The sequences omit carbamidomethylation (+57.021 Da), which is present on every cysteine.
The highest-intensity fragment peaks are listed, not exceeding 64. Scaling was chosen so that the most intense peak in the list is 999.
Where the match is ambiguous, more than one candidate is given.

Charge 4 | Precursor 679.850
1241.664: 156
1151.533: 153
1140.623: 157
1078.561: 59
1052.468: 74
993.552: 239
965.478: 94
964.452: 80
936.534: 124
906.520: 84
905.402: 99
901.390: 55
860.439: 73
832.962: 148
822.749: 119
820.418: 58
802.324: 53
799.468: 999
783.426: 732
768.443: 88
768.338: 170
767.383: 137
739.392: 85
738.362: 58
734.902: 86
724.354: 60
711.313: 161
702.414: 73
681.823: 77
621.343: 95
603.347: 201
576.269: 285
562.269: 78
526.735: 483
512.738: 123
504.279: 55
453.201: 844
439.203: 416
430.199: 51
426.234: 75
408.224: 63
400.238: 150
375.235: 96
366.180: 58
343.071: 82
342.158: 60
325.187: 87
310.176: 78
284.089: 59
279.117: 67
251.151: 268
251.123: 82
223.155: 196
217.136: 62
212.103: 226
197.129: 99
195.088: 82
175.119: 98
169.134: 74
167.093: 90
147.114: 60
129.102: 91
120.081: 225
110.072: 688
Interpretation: HLDVMDGHFVPNITFGHPVVESLR - 99%
Share of listed intensity explained: 79%
Cleavages seen: 20 of 23
Neutral mass: 2715.371 Da
Peak annotations:
110.072	immonium H
120.081	immonium F
167.093	int GH-CO
169.134	int VP-CO
175.119	y1+
195.088	int GH
197.129	int VP
212.103	int PN
223.155	a2+
251.151	b2+
325.187	int PNI
342.158	int GHF
366.180	b3+
375.235	y3+
400.238	y7++
426.234	int PNIT
453.201	b8++
504.279	y4+
526.735	b9++
576.269	b10++
603.347	y5+
621.343	y11++
681.823	b12++
702.414	y6+
711.313	b6+
734.902	y13++
738.362	b13++
768.338	b7+
783.426	y14++
799.468	y7+
822.749	y22+++
832.962	y15++
860.439	y23+++
905.402	b8+
936.534	y8+
993.552	y9+
1052.468	b9+
1140.623	y10+
1151.533	b10+
1241.664	y11+

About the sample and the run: Biological source: Homo sapiens. Peptide fragmentation: HCD.